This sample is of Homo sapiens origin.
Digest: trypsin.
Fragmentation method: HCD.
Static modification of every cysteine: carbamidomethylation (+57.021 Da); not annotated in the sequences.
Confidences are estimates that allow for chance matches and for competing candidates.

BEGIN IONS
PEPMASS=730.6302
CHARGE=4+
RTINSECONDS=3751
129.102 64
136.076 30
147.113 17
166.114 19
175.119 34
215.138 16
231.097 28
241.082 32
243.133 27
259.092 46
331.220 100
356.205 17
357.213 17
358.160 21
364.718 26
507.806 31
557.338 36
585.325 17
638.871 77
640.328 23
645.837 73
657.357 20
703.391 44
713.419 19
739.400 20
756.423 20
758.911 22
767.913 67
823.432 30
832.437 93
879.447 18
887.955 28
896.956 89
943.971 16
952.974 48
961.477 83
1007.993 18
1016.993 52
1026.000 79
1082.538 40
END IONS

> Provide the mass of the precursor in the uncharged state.
Neutral mass: 2918.492 Da; formula: (m/z − 1.00728) × 4.

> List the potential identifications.
[+43.0058]-KKVEEVLEEEEEEYVVEKVLDRR (prob. 95%)

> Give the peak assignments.
136.08 imm Y | 166.11 y2++ | 175.12 y1+ | 215.14 internal LE-CO | 231.10 internal EE-CO | 241.08 internal EE-H2O | 243.13 internal LE | 259.09 internal EE | 331.22 y2+ | 357.21 internal KVE | 358.16 internal VEE | 507.81 y8++ | 557.34 y9++ | 638.87 y10++ | 640.33 b5-NH3+ | 657.36 b5+ | 703.39 y11++ | 739.40 b6-NH3+ | 756.42 b6+ | 758.91 y12-H2O++ | 767.91 y12++ | 823.43 y13-H2O++ | 832.44 y13++ | 887.96 y14-H2O++ | 896.96 y14++ | 961.48 y15++ | 1016.99 y16-H2O++ | 1026.00 y16++ | 1082.54 y17++

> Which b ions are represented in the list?
b5 and b6.

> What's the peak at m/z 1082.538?
At m/z 1082.538: y17++, corresponding to the last 17 residues (LEEEEEEYVVEKVLDRR), charge 2+.

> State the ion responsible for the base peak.
Ion: y2+. m/z: 331.220. Corresponds to the last 2 residues (RR), charge 1+.

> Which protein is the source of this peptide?
Chromobox protein homolog 1 (CBX1, P83916), residues 8 to 30.